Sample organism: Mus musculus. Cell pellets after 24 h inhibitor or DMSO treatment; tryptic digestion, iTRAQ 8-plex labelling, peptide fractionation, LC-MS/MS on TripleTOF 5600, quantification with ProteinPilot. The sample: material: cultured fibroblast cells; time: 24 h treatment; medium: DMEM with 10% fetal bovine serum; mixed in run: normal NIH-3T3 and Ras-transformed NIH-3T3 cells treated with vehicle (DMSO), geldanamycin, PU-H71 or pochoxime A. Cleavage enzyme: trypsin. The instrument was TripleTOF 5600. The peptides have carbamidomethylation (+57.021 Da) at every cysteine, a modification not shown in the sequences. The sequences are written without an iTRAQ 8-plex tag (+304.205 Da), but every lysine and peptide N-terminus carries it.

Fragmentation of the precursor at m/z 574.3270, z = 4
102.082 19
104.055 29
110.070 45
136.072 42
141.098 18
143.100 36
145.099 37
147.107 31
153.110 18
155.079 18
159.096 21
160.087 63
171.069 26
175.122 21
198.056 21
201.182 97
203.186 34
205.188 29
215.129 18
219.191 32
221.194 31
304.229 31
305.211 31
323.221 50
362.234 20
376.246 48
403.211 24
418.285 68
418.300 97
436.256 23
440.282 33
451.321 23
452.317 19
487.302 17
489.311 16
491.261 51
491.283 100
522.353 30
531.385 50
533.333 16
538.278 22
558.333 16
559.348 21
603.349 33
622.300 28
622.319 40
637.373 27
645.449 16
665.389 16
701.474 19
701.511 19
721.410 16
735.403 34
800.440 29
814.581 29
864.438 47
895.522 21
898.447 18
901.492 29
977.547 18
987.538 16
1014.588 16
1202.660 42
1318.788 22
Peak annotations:
mz,ion
104.055,imm. M
110.070,imm. H
403.211,PPAH internal
418.300,b1
451.321,y1
522.353,y2
531.385,b2
558.333,parent-CH4SO 4+
637.373,y3
701.474,b4
800.440,y4
814.581,b5
1202.660,y8
Call: LILGLM[Oxidation]MPPAHYDAK, 50%; alternatively LILGLMM[Oxidation]PPAHYDAK, 50%
The fragments leave the site open.
Neutral mass: 2293.279 Da